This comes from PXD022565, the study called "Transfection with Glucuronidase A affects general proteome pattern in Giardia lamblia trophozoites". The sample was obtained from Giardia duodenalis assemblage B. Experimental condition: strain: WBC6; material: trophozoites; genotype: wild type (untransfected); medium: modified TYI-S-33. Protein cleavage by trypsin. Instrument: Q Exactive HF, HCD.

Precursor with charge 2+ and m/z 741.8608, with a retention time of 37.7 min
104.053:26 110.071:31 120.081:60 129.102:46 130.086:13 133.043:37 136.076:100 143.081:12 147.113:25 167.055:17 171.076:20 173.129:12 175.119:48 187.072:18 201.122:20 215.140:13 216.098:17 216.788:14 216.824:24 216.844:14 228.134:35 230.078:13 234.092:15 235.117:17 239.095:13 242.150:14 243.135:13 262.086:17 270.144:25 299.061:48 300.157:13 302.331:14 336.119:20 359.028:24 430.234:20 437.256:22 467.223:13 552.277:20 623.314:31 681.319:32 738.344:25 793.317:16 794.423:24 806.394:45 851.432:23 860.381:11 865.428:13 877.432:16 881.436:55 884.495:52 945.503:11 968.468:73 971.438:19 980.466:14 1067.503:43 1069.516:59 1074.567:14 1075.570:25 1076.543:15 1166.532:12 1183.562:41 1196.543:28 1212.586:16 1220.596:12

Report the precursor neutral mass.
Applying (m/z − 1.00728) × 2 yields 1481.707 Da.

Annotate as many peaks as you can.
- 175.119: y1+
- 437.256: y3+
- 552.277: y4+
- 681.319: y5+
- 881.436: y7+
- 968.468: y8+
- 1069.516: y9+
- 1183.562: y10+
- 187.072: b2+
- 300.157: b3+
- 1166.532: y10-NH3+
- 136.076: immonium Y

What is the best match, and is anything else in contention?
ADLNTSSIEDYVR (prob. 99%)

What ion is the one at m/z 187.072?
The peak at m/z 187.072 is assigned to b2+, which represents the first 2 residues (AD), charge 1+.

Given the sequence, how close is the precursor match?
Computed m/z 741.8572, giving +4.9 ppm error.

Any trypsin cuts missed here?
No missed sites.